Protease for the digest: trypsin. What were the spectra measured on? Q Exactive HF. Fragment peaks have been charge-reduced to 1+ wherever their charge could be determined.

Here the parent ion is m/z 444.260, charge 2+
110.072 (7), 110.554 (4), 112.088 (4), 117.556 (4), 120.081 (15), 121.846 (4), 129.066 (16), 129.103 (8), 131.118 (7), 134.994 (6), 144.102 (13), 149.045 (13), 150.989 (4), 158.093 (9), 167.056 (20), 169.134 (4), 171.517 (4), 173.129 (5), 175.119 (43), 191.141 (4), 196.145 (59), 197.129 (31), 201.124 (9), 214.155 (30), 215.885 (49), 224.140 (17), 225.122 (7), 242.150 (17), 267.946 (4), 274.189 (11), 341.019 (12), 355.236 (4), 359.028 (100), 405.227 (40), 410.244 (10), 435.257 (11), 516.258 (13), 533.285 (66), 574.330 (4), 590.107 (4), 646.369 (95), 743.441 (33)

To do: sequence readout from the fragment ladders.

The neutral mass is 886.505 Da for the 2+ precursor at m/z 444.260.

Start at 19.018 (water plus a proton) and follow the y series from the C-terminus:
y1 175.119: +156.101 = R
y2 274.189: +99.070 = V
y3 405.227: +131.038 = M
y4 533.285: +128.058 = Q
y5 646.369: +113.084 = L/I
Gap between the last y ion and the whole peptide (MH+): 241.14 = a gap that may be L/I + Q (this step gives no order)

From the N-terminus, the b series, with one proton (1.007) as its origin:
b2 242.150: +241.143 = a gap that may be L/I + Q (this step gives no order)
b3 355.236: +113.086 = L/I

Reading, N- to C-terminus: (241.143 Da)LQMVR (unresolved stretches are given as masses). Leu and Ile weigh the same, so both are written L.

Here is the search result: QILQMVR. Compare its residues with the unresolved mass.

- QI: calculated 241.143, observed 241.143
The whole peptide comes to 886.506 Da, against 886.505 measured.

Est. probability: 0.99
Fragment matches:
112.088  immonium R-NH3
158.093  y1-NH3+
175.119  y1+
214.155  a2+
224.140  b2-H2O+
225.122  b2-NH3+
242.150  b2+
274.189  y2+
355.236  b3+
405.227  y3+
435.257  precursor-H2O++
516.258  y4-NH3+
533.285  y4+
646.369  y5+